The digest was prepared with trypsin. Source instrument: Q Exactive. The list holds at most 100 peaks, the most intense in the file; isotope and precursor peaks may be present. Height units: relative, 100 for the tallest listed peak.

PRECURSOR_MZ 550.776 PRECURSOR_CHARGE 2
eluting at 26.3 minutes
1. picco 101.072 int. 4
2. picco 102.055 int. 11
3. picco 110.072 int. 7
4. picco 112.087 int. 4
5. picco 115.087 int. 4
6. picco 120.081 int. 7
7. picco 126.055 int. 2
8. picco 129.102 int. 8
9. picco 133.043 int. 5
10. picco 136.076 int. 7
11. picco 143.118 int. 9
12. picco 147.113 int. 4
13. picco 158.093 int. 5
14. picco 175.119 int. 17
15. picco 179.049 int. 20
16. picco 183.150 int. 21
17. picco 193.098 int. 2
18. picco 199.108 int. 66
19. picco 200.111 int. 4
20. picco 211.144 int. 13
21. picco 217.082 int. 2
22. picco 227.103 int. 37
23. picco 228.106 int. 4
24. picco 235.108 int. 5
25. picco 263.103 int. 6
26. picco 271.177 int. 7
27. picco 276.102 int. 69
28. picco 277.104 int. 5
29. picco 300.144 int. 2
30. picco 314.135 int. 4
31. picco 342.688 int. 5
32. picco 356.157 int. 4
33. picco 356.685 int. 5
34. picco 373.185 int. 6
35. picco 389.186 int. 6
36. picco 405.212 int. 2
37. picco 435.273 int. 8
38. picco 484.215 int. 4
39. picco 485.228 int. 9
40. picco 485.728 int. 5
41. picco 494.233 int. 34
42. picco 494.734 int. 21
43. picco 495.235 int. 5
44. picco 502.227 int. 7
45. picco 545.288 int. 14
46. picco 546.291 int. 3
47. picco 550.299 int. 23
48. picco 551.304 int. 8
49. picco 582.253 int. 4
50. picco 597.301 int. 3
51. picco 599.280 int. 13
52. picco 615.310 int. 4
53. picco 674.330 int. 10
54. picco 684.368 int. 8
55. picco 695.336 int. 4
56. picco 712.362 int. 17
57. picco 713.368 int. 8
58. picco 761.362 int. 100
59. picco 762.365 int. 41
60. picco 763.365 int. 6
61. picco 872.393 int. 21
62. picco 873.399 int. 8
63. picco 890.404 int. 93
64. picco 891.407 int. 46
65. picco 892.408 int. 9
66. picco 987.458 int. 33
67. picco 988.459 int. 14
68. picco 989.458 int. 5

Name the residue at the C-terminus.
Cysteine (C)

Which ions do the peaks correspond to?
179.049 is y1 +C[Carbamidomethyl], 276.102 is y2 +P, 389.186 is y3 +L, 545.288 is y4 +R, 674.330 is y5 +E, 761.362 is y6 +S, 890.404 is y7 +E, 987.458 is y8 +P, 494.233 is y8^2+, 211.144 is b2 +LP, 712.362 is b6, 356.685 is b6^2+, 872.393 is y7-H2O, 485.228 is y8-H2O^2+, 695.336 is b6-NH3, 183.150 is a2, 684.368 is a6, 199.108 is internal-PE-CO, 217.082 is internal-ES, 227.103 is internal-PE, 314.135 is internal-PES, 373.185 is internal-SER, 502.227 is internal-ESER, 599.280 is internal-PESER, 102.055 is imm(E), 112.087 is imm(R-NH3), 133.043 is imm(C(cam)), 200.111 is internal-PE-CO 13C, 228.106 is internal-PE 13C, 277.104 is y2 13C, 485.728 is y8-H2O^2+ 13C, 494.734 is y8^2+ 13C, 495.235 is y8^2+ 13C2, 546.291 is y4 13C, 713.368 is b6 13C, 762.365 is y6 13C, 763.365 is y6 13C2, 873.399 is y7-H2O 13C, 891.407 is y7 13C, 892.408 is y7 13C2, 988.459 is y8 13C, 989.458 is y8 13C2

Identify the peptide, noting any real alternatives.
LPESERLPC[Carbamidomethyl] [very high]

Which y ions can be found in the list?
y1, y2, y3, y4, y5, y6, y7 and y8.

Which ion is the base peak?
m/z 761.362 is assigned as y6, that is, the last 6 residues (SERLPC), charge 1+.